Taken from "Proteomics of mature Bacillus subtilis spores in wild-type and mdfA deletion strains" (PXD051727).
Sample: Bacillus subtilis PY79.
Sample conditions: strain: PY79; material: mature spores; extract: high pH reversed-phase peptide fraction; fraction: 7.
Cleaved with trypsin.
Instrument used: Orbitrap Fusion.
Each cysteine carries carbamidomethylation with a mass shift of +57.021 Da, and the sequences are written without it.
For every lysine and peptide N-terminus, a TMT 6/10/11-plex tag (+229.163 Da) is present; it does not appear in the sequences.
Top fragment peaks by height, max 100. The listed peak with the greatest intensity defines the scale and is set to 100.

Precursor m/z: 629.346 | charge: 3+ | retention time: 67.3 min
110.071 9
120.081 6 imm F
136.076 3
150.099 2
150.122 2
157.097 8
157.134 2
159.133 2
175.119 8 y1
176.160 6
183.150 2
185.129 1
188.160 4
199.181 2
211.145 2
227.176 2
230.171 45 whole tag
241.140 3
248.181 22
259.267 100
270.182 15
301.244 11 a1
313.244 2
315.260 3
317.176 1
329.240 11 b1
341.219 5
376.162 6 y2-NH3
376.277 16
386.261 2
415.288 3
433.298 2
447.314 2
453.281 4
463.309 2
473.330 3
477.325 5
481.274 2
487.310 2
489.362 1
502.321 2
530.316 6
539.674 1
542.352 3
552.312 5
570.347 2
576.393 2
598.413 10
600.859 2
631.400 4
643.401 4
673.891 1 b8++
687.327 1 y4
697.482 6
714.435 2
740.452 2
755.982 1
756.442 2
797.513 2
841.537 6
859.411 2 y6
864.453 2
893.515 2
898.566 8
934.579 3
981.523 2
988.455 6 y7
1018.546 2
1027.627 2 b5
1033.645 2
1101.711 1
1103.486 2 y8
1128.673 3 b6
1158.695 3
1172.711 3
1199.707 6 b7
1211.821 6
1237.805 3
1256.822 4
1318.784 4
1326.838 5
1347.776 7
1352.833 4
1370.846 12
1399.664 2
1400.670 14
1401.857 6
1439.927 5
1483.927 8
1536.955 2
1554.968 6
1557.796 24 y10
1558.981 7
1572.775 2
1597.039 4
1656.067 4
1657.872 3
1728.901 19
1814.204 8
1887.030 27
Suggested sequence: VPKDETAFFW[+31.9898]R - medium
Measured neutral mass: 1885.016 Da